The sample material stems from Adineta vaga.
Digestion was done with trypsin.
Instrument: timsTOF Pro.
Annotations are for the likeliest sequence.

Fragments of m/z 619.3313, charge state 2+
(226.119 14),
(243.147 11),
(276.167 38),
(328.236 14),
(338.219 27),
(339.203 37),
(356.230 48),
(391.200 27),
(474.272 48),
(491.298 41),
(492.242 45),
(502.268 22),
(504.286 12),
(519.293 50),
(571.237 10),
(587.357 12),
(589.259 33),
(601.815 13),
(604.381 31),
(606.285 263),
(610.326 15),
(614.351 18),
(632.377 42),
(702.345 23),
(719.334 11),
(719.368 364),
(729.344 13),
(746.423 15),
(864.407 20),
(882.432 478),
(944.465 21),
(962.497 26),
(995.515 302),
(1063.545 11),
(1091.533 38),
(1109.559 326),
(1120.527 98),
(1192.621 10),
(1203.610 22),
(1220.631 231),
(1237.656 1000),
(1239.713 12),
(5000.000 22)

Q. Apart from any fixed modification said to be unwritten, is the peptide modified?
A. The answer is no.

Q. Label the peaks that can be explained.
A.
276.167 → y2
492.242 → y4
606.285 → y5
719.368 → y6
882.432 → y7
995.515 → y8
1109.559 → y9
243.147 → b2
356.230 → b3
519.293 → b4
632.377 → b5
746.423 → b6
962.497 → b8
1063.545 → b9
589.259 → y5-NH3
702.345 → y6-NH3
226.119 → b2-NH3
338.219 → b3-H2O
339.203 → b3-NH3
502.268 → b4-NH3
328.236 → a3
491.298 → a4
604.381 → a5
610.326 → precursor-H2O++
1237.656 → precursor
391.200 → internal NLY
504.286 → internal NLYI

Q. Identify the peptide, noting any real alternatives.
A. KNLYINSETR [0.99]

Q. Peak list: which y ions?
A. y2, y4, y5, y6, y7, y8 and y9.

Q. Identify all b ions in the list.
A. b2, b3, b4, b5, b6, b8 and b9.

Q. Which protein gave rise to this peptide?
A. Succinate--CoA ligase [ADP/GDP-forming] subunit alpha, mitochondrial (EDS130_LOCUS14932, A0A814GWR6, Adineta ricciae), residues 47 to 56 (not unique: other genes encoding it, 1).

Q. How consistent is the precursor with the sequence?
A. m/z calculated: 619.3304. Resulting error: +1.5 ppm.